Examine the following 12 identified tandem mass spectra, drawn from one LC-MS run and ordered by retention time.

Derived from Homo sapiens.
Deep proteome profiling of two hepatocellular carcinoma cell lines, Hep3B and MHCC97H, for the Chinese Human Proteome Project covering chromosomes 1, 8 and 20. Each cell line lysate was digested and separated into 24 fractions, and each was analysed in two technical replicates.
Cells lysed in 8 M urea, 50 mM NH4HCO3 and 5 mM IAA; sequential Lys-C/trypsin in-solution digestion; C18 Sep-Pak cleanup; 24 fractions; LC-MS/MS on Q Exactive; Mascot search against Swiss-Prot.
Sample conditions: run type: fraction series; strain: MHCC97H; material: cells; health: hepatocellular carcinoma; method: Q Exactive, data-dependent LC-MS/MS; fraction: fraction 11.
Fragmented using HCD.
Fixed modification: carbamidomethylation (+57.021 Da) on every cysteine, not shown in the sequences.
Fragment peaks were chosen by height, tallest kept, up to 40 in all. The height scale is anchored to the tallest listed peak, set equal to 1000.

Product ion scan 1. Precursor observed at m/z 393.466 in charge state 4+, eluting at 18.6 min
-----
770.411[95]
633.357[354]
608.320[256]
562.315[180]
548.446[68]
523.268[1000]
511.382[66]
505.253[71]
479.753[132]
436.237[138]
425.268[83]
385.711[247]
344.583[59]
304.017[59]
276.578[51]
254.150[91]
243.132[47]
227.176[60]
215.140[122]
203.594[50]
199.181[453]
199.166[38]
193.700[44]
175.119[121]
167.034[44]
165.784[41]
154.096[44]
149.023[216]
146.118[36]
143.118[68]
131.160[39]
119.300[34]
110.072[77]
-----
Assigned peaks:
mz,ion
175.12,y1 +R
425.27,y3 +HL
562.32,y4 +H
633.36,y5 +A
770.41,y6 +H
385.71,y6 2+
436.24,y7 2+ +T
479.75,y8 2+ +S
523.27,y9 2+ +S
608.32,y11 2+ +GI
227.18,b2 +LL
199.18,a2
215.14,internal-LE-CO
243.13,internal-LE
110.07,imm H
Likeliest peptide: LLEGISSTHAHHLR
Confidence: 99%
Chemical formula: C68H111N23O20 | Calculated monoisotopic mass: 1569.8376 Da | Backbone bonds with an ion: 10 of 13 | Taxon: Homo sapiens

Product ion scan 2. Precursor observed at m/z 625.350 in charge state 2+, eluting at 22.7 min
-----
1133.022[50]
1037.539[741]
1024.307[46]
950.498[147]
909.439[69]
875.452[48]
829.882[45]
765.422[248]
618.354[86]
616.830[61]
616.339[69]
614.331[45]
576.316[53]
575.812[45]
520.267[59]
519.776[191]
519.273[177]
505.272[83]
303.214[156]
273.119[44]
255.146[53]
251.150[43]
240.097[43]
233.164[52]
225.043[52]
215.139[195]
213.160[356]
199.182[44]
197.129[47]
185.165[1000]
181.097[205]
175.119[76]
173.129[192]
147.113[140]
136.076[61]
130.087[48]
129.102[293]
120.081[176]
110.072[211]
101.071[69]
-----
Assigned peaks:
mz,ion
147.11,y1 +K
303.21,y2 +R
505.27,y4 +SD
618.35,y5 +L
765.42,y6 +F
950.50,y8 +GQ
1037.54,y9 +S
519.27,y9 2+
575.81,y10 2+ +I
213.16,b2 +VI
129.10,y1-H2O
130.09,y1-NH3
614.33,b6-H2O
185.17,a2
616.34,precursor-H2O 2+
616.83,precursor-NH3 2+
273.12,internal-SGQ
101.07,imm Q
120.08,imm F
519.78,y9 2+ M+1
576.32,y10 2+ M+1
Likeliest peptide: VISGQFLSDRK
Confidence: 99%
Chemical formula: C55H92N16O17 | Calculated monoisotopic mass: 1248.6826 Da | Backbone bonds with an ion: 8 of 10 | Taxon: Homo sapiens

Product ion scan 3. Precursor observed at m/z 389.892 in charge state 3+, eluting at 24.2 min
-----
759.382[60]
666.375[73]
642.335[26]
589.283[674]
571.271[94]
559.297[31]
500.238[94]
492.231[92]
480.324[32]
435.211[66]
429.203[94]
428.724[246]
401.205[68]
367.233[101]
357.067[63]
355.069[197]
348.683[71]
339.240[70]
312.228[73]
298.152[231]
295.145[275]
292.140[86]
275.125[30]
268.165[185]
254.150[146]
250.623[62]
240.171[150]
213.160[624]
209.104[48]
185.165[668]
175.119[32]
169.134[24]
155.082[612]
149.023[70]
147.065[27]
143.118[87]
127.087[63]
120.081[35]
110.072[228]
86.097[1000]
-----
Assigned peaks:
mz,ion
298.15,y3 +HAA
435.21,y4 +H
492.23,y5 +G
589.28,y6 +P
295.15,y6 2+
759.38,y8 +GI
428.72,y9 2+ +P
213.16,b2 +VL
312.23,b3 +V
185.17,a2
127.09,internal-PG-CO
155.08,internal-PG
209.10,internal-HA
254.15,internal-VPG
268.17,internal-PGI
275.13,internal-HH
292.14,internal-PGH
367.23,internal-LVPG
500.24,internal-PGHHA
559.30,internal-PGIPGH
86.10,imm L/I
110.07,imm H
Likeliest peptide: VLVPGIPGHHAA
Confidence: 99%
Chemical formula: C54H86N16O13 | Calculated monoisotopic mass: 1166.6560 Da | Backbone bonds with an ion: 7 of 11 | Taxon: Homo sapiens

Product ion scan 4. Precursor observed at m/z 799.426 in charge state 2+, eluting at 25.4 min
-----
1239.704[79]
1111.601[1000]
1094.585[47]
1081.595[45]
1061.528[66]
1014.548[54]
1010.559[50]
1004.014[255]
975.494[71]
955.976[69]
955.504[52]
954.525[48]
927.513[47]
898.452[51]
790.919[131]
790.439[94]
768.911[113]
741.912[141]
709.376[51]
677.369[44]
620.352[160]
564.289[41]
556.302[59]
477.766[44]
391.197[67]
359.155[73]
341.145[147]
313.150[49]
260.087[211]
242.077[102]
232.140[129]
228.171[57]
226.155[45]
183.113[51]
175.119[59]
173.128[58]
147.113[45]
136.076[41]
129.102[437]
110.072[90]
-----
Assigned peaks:
mz,ion
175.12,y1 +R
564.29,y4 +NFQ
677.37,y5 +L
927.51,y7 +HL
1014.55,y8 +S
1111.60,y9 +P
556.30,y9 2+
1239.70,y10 +K
620.35,y10 2+
741.91,y13 2+ +GSV
260.09,b3 +DGS
359.16,b4 +V
242.08,b3-H2O
341.15,b4-H2O
790.92,precursor-NH3 2+
226.16,internal-KP
228.17,internal-VK
110.07,imm H
Likeliest peptide: DGSVKPSHLLNFQR
Confidence: 99%
Chemical formula: C70H112N22O21 | Calculated monoisotopic mass: 1596.8372 Da | Backbone bonds with an ion: 9 of 13 | Taxon: Homo sapiens

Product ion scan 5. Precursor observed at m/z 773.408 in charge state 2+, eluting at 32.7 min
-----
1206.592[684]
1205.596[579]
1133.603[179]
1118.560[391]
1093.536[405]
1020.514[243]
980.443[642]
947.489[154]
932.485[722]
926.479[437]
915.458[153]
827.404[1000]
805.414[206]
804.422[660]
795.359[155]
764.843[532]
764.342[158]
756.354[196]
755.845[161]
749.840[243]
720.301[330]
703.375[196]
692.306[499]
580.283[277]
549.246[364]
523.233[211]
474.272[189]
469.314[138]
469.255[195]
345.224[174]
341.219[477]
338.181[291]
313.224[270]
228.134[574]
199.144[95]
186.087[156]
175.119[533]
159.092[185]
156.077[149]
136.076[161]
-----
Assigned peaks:
mz,ion
175.12,y1 +R
345.22,y3 +GL
474.27,y4 +E
703.38,y6 +TQ
804.42,y7 +T
932.49,y8 +Q
1118.56,y9 +W
1205.60,y10 +S
228.13,b3 +IGG
341.22,b4 +L
915.46,y8-NH3
926.48,b9-H2O
313.22,a4
159.09,imm W
1206.59,y10 M+1
Likeliest peptide: IGGLSWQTTQEGLR
Confidence: 99%
Chemical formula: C67H108N20O22 | Calculated monoisotopic mass: 1544.7947 Da | Backbone bonds with an ion: 9 of 13 | Taxon: Homo sapiens

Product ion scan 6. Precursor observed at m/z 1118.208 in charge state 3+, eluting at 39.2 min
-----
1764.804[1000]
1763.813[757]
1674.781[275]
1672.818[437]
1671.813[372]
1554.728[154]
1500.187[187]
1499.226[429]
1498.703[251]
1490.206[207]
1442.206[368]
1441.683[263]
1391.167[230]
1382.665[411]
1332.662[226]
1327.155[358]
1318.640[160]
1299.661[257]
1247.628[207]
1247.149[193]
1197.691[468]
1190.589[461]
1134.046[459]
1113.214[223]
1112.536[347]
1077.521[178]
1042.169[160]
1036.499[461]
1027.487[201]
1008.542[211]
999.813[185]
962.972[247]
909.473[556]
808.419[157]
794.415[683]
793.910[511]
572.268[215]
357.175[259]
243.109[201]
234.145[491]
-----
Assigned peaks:
mz,ion
1674.78,y16
962.97,y18 2+ +HL
1134.05,y21 2+ +NVE
1190.59,y22 2+ +L
1247.15,y23 2+ +L
1327.16,y24 2+ +C
1391.17,y25 2+ +Q
1441.68,y26 2+ +T
1498.70,y27 2+ +N
1042.17,y28 3+ +Q
357.18,b3 +DIQ
572.27,b5 +NT
1299.66,b11
1027.49,b18 2+
1318.64,y24-NH3 2+
1382.67,y25-NH3 2+
1490.21,y27-NH3 2+
1112.54,precursor-NH3 3+
Likeliest peptide: DIQNTQCLLNVEHLSAGCPHVTLQFADSKG
Confidence: 90%
Chemical formula: C142H226N42O48S2 | Calculated monoisotopic mass: 3351.5976 Da | Backbone bonds with an ion: 12 of 29 | Taxon: Homo sapiens

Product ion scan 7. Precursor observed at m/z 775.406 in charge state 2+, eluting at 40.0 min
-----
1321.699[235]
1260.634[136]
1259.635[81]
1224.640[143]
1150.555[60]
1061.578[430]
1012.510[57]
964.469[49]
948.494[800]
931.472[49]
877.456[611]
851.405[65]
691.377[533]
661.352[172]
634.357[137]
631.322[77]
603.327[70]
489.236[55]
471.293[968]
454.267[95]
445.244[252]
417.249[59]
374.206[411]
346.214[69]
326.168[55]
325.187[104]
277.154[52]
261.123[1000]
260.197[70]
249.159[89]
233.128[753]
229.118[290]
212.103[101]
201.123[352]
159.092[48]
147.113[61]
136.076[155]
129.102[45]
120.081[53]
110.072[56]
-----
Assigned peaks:
mz,ion
147.11,y1 +K
260.20,y2 +L
471.29,y4 +PN
634.36,y5 +Y
691.38,y6 +G
877.46,y7 +W
948.49,y8 +A
1061.58,y9 +I
1224.64,y10 +Y
1321.70,y11 +P
661.35,y11 2+
229.12,b2 +VE
326.17,b3 +P
489.24,b4 +Y
129.10,y1-H2O
454.27,y4-NH3
931.47,y8-NH3
201.12,a2
212.10,internal-PN
233.13,internal-PY-CO
249.16,internal-YI-CO
261.12,internal-PY
277.15,internal-YI
325.19,internal-PNL
374.21,internal-PYI
445.24,internal-PYIA
631.32,internal-PYIAW
136.08,imm Y
159.09,imm W
Likeliest peptide: VEPYIAWGYPNLK
Confidence: 99%
Chemical formula: C76H108N16O19 | Calculated monoisotopic mass: 1548.7977 Da | Backbone bonds with an ion: 10 of 12 | Taxon: Homo sapiens

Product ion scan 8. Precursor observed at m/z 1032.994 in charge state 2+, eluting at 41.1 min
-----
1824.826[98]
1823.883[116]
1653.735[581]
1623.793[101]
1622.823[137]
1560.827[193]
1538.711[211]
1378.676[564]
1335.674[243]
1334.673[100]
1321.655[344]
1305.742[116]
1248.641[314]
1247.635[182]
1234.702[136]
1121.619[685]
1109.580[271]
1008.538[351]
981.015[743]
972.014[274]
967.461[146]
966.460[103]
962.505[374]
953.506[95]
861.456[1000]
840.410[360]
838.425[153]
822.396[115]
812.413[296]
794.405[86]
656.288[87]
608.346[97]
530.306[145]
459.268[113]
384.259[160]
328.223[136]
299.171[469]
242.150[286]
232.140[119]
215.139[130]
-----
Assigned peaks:
mz,ion
232.14,y2 +GR
459.27,y4 +NL
530.31,y5 +A
861.46,y8 +PSF
962.51,y9 +T
1109.58,y10 +F
1321.66,y12 +PD
1378.68,y13 +G
1538.71,y14 +C
1653.74,y15 +N(deam)
242.15,b2 +LQ
299.17,b3 +G
Likeliest peptide: LQGIN(deam)CGPDFTPSFANLGR
Confidence: 99%
Chemical formula: C90H137N25O29S | Calculated monoisotopic mass: 2063.9735 Da | Backbone bonds with an ion: 12 of 18 | Taxon: Homo sapiens
Another precursor seems to contribute: TLLISSLSPALPAEHLEDR (2+), giving b2 215.14, b3 328.22, y8 966.46, y11 1247.64, y12 1334.67

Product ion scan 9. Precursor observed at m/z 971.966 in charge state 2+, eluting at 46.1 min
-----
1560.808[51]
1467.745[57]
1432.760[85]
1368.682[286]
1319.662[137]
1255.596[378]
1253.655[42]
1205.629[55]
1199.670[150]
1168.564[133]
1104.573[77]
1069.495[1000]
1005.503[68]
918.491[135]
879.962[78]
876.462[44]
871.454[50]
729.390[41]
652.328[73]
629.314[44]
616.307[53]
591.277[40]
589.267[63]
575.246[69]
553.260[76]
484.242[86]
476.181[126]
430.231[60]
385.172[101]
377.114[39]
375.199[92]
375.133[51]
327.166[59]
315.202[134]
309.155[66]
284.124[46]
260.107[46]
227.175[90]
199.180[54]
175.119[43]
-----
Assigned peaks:
mz,ion
175.12,y1 +R
375.20,y3 +AE
591.28,y5 +TD
1069.50,y9
1168.56,y10 +V
1255.60,y11 +S
1368.68,y12 +I
1467.75,y13 +V
476.18,b4
575.25,b5 +V
260.11,internal-CV
375.13,internal-DCV
377.11,internal-TDC
Likeliest peptide: VTDCVISVPSFFTDAER
Confidence: 99%
Chemical formula: C85H131N21O29S | Calculated monoisotopic mass: 1941.9142 Da | Backbone bonds with an ion: 8 of 16 | Taxon: Homo sapiens

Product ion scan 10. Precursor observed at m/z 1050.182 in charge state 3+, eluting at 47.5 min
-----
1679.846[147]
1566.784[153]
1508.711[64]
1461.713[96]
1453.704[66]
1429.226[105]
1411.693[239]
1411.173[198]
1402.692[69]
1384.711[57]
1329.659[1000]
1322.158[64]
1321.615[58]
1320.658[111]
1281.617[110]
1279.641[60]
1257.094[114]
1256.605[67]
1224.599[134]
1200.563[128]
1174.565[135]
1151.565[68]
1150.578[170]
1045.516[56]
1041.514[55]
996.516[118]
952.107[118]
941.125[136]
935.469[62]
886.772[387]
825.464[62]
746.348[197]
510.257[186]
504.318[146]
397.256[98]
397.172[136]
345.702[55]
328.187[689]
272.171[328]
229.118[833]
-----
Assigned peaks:
mz,ion
397.26,y3 +HIK
825.46,y6 +WLE
1150.58,y9 +STH
1279.64,y10 +E
1566.78,y13 +SSL
1679.85,y14 +L
1045.52,y17 2+ +SHW
1174.57,y19 2+ +EE
1329.66,y22 2+ +PNV
1411.17,y23 2+ +Y
941.13,y23 3+
229.12,b2 +DI
328.19,b3 +V
935.47,b16 2+
1320.66,y22-H2O 2+
1402.69,y23-NH3 2+
Likeliest peptide: DIVYPNVEESHWLSSLESTHWLEHIK
Confidence: 90%
Chemical formula: C144H210N36O44 | Calculated monoisotopic mass: 3147.5302 Da | Backbone bonds with an ion: 11 of 25 | Taxon: Homo sapiens

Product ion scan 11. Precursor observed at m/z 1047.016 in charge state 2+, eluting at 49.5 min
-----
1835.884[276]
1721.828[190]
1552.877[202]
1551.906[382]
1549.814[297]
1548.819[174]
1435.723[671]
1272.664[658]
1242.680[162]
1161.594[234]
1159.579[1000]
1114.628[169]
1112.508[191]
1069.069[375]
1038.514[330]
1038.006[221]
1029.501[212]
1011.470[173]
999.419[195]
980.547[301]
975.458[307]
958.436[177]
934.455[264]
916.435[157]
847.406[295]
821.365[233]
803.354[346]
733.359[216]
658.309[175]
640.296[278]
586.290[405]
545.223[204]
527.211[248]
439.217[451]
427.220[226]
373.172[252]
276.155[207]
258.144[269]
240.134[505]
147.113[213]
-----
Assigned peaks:
mz,ion
147.11,y1 +K
276.16,y2 +E
439.22,y3 +Y
586.29,y4 +F
733.36,y5 +F
847.41,y6 +N
975.46,y7 +Q
1159.58,y9 +LA
1272.66,y10 +I
1435.72,y11 +Y
1548.82,y12 +L
1835.88,y15 +DGD
258.14,b2 +EK
373.17,b3 +D
545.22,b5 +GD
658.31,b6 +L
821.37,b7 +Y
934.46,b8 +I
958.44,y7-NH3
240.13,b2-H2O
527.21,b5-H2O
640.30,b6-H2O
803.35,b7-H2O
916.44,b8-H2O
1038.01,precursor-H2O 2+
1038.51,precursor-NH3 2+
1549.81,y12 M+1
Likeliest peptide: EKDGDLYILAQNFFYEK
Confidence: 99%
Chemical formula: C98H141N21O30 | Calculated monoisotopic mass: 2092.0153 Da | Backbone bonds with an ion: 13 of 16 | Taxon: Homo sapiens

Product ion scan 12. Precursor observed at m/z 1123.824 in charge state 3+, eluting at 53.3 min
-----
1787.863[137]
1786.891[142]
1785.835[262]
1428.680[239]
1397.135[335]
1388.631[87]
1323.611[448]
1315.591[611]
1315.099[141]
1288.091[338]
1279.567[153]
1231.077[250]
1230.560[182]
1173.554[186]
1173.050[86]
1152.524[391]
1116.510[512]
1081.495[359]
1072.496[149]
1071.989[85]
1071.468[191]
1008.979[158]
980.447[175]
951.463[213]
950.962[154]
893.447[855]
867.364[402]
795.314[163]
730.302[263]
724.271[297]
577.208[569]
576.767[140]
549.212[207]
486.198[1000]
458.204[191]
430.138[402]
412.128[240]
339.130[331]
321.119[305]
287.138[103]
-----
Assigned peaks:
mz,ion
730.30,y6
867.36,y7 +H
980.45,y8 +L
1081.50,y9 +T
1152.52,y10 +A
576.77,y10 2+
1315.59,y11 +Y
1428.68,y12 +L
893.45,y15 2+ +PFL
950.96,y16 2+ +D
1116.51,y19 2+ +SED
1173.05,y20 2+ +I
1230.56,y21 2+ +D
1288.09,y22 2+ +D
1323.61,y23 2+ +A
1397.14,y24 2+ +F
430.14,b4
577.21,b5 +F
724.27,b6 +F
795.31,b7 +A
1279.57,y22-NH3 2+
1315.10,y23-NH3 2+
1388.63,y24-NH3 2+
412.13,b4-H2O
549.21,a5
951.46,y16 2+ M+1
1173.55,y20 2+ M+1
Likeliest peptide: (pyro)-QASCFFADDISEDDPFLLYATLHSGNHCR
Confidence: 99%
Chemical formula: C147H209N39O49S2 | Calculated monoisotopic mass: 3368.4503 Da | Backbone bonds with an ion: 16 of 28 | Taxon: Homo sapiens